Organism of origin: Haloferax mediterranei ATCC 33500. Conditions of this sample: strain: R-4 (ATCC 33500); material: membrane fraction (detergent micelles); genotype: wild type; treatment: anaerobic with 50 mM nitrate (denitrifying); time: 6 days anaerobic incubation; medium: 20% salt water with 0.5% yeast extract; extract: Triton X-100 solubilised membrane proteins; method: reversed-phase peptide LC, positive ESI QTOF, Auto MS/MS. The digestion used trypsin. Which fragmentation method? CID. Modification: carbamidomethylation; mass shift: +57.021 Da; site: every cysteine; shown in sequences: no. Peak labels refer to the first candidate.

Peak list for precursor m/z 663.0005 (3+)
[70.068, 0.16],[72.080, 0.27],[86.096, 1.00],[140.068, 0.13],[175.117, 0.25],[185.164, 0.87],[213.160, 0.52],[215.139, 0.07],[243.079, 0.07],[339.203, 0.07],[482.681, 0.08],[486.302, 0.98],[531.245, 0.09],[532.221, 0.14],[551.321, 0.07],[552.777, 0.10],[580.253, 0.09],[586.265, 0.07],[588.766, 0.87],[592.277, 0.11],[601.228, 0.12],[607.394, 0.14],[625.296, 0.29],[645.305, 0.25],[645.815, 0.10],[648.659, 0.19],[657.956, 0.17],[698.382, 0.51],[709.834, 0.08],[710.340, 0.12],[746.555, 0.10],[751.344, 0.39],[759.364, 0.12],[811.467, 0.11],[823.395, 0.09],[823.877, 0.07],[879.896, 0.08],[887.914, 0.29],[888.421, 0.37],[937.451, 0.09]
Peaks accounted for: 72.080 imm. V | 86.096 imm. L/I | 175.117 y1 | 185.164 a2 | 213.160 b2 | 215.139 int. IT | 486.302 y4 | 551.321 b5-18 | 592.277 y16^3 | 698.382 y6 | 709.834 y13^2 | 710.340 y13^2 13C | 759.364 y14^2 | 811.467 y7 | 823.395 y15^2 | 887.914 y16^2 | 888.421 y16^2 13C | 937.451 y17^2
Top hit: IVEQVAANPTDIPDPITR with a calcium ion in place of two protons (+37.947 Da); the site is not settled
Conf.: 90%
Alternative assignments: -
From protein: Copper-containing nitrite reductase (aniA, I3R6L2)